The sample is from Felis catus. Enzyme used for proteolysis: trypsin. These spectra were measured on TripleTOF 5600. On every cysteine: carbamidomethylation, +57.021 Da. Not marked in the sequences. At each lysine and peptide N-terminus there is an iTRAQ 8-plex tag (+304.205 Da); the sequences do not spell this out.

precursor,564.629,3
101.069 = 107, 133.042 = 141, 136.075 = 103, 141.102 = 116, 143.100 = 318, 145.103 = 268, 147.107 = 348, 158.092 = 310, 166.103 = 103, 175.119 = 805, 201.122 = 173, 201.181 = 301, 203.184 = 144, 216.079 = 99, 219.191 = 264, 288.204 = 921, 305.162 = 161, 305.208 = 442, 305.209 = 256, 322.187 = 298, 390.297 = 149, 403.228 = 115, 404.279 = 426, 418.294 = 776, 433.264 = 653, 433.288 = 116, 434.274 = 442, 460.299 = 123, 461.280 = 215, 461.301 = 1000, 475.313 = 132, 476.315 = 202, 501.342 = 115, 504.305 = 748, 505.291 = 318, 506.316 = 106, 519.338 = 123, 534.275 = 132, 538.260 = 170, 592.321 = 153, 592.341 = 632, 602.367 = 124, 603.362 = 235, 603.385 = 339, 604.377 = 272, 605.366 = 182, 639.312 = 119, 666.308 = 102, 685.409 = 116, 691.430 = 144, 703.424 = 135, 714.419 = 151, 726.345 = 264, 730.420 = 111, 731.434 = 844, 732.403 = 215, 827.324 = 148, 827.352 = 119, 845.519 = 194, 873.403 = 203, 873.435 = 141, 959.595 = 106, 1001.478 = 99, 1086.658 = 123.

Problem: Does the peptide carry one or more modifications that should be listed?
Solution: No, none to report.

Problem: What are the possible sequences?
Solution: VGMVQFSTSEFR (confident, 99%)

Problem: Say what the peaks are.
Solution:
| m/z | ion |
|---|---|
| 175.119 | y1 |
| 322.187 | y2 |
| 538.260 | y4 |
| 639.312 | y5 |
| 726.345 | y6 |
| 873.403 | y7 |
| 1001.478 | y8 |
| 404.279 | b1 |
| 461.301 | b2 |
| 592.341 | b3 |
| 158.092 | y1-NH3 |
| 305.162 | y2-NH3 |
| 305.209 | tag ion |